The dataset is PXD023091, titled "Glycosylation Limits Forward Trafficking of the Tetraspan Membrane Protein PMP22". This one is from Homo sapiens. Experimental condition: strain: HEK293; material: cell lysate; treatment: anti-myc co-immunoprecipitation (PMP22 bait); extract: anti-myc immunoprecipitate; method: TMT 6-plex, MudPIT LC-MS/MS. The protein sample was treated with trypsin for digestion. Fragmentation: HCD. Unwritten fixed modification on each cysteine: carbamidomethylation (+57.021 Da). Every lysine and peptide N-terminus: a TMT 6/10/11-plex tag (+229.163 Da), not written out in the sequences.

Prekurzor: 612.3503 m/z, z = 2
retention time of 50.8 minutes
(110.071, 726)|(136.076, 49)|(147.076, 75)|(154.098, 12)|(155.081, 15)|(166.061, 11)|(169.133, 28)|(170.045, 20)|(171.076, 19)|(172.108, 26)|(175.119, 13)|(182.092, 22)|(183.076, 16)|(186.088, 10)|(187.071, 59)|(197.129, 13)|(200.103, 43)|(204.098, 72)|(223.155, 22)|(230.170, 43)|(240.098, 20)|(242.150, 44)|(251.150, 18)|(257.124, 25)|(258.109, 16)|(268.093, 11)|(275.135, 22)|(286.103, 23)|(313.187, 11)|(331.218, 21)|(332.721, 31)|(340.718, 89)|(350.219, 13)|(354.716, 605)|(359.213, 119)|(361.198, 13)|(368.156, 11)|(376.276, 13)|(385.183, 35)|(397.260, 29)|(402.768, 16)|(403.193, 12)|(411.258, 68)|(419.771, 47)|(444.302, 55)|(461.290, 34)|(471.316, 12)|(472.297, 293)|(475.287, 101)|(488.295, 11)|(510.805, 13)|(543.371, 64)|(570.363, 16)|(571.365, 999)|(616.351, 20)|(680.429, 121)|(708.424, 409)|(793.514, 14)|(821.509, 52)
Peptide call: EIVHIQAGQ, probability 0.50; EIVHLQAGQ, probability 0.50
Leucine and isoleucine cannot be told apart here.
Annotated peaks (first sequence): 110.071 immonium H | 147.076 y1 | 172.108 internal-QA-CO | 186.088 y2-H2O | 187.071 y2-NH3 | 200.103 internal-QA | 204.098 y2 | 223.155 internal-HI-CO | 230.170 whole tag | 242.150 internal-IQ | 251.150 internal-HI | 257.124 y3-H2O | 258.109 y3-NH3 | 275.135 y3 | 313.187 internal-IQA | 331.218 a1 | 350.219 internal-IVH | 354.716 b4++ | 359.213 b1 | 385.183 y4-H2O | 403.193 y4 | 411.258 b5++ | 444.302 a2 | 472.297 b2 | 475.287 b6++ | 510.805 b7++ | 543.371 a3 | 571.365 b3 | 680.429 a4 | 708.424 b4 | 793.514 a5 | 821.509 b5